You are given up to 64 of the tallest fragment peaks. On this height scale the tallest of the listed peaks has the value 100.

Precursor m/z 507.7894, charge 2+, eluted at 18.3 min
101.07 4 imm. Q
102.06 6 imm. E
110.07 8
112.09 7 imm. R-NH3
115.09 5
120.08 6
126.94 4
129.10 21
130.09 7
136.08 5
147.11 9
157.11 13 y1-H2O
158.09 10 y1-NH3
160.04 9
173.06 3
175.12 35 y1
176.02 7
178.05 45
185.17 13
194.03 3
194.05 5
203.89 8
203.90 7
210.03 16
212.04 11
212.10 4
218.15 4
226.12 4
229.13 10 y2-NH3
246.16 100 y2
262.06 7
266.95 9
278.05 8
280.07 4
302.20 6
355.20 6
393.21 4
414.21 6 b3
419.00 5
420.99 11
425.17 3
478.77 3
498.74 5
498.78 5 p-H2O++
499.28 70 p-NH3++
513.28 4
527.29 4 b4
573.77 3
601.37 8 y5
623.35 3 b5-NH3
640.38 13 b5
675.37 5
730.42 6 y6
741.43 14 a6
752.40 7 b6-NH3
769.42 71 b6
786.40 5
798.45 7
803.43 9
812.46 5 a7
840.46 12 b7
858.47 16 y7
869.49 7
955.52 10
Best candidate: RQELLEAR (almost certain)
Backbone bonds with an ion: 7 of 7 | Neutral mass: 1013.564 Da | Order taken from the database: none

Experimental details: The origin of the sample is Homo sapiens. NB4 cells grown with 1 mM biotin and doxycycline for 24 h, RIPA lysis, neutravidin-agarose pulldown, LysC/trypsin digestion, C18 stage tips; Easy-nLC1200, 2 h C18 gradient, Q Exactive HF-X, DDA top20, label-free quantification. Conditions of this sample: strain: NB4; material: cells; genotype: BirA* ligase only (control); extract: neutravidin pulldown of biotinylated proteins; method: BioID, label-free DDA, Q Exactive HF-X. Cleaved with trypsin. The method of fragmentation was HCD.